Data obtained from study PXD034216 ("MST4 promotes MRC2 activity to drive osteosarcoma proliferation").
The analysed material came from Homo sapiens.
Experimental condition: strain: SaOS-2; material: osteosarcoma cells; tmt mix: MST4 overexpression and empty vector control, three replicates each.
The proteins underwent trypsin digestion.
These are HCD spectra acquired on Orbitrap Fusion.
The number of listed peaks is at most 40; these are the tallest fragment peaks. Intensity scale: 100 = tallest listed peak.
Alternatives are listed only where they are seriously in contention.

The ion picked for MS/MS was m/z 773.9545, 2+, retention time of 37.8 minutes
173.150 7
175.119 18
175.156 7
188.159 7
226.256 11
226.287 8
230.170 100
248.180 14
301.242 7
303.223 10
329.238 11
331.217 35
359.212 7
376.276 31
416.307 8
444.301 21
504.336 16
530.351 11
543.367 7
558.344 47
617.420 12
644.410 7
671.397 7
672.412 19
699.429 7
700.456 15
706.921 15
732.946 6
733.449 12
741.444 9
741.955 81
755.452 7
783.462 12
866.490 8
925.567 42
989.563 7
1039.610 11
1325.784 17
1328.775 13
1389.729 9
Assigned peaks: y1 +K[TMT6plex] 376.276; y2 +Q 504.336; y3 +L 617.420; y6 +PQM[Oxidation] 989.563; b1 +[TMT6plex]-T 331.217; b2 +L 444.301; b3 +N 558.344; b5 +PQ 783.462; y4-CH4SO 700.456; y6-CH4SO 925.567; y7-CH4SO 1039.610; b6-CH4SO 866.490; a1 303.223; a2 416.307; a3 530.351; prec-CH4SO^2+ 741.955; cleaved tag 230.170
Proposed peptides:
1) [TMT6plex]-TLNPQM[Oxidation]LQK[TMT6plex]	0.99
Elemental formula: C62[13C]8H121N15[15N]2O19S
Monoisotopic mass: 1545.8954 Da
Mass error: -0.6 ppm
Cleavages seen: 7 of 8
Measured neutral mass: 1545.894 Da
Stretches of unproven order: P4-Q5